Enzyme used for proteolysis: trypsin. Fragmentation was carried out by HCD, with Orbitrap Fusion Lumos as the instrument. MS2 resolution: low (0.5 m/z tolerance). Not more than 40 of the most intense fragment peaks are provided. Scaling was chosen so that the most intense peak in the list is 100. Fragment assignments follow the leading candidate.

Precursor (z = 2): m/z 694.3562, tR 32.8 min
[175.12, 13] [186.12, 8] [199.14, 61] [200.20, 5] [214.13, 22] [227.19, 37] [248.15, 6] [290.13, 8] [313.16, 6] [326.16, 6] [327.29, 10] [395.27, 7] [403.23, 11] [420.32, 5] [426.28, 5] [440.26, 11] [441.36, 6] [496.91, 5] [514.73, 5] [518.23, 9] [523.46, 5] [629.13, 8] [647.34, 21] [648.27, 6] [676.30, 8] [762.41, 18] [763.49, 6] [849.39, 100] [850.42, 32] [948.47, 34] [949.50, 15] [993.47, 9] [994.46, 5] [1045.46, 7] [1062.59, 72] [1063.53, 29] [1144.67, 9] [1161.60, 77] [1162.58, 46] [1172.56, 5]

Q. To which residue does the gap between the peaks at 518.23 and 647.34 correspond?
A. The gap is 129.11, which matches glutamate (E), residue mass 129.04.

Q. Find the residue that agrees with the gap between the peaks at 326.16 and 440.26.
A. The step is 114.10; asparagine (N) has residue mass 114.04 and matches it.

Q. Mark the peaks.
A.
175.12 → y1
290.13 → y2
403.23 → y3
518.23 → y4
647.34 → y5
762.41 → y6
849.39 → y7
948.47 → y8
1062.59 → y9
1161.60 → y10
227.19 → b2
326.16 → b3
440.26 → b4
1045.46 → y9-NH3
199.14 → a2
648.27 → y5+i
763.49 → y6+i
850.42 → y7+i
949.50 → y8+i
1063.53 → y9+i
1162.58 → y10+i

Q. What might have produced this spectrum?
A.
1. LIVNVSDEDLDR, probability 99%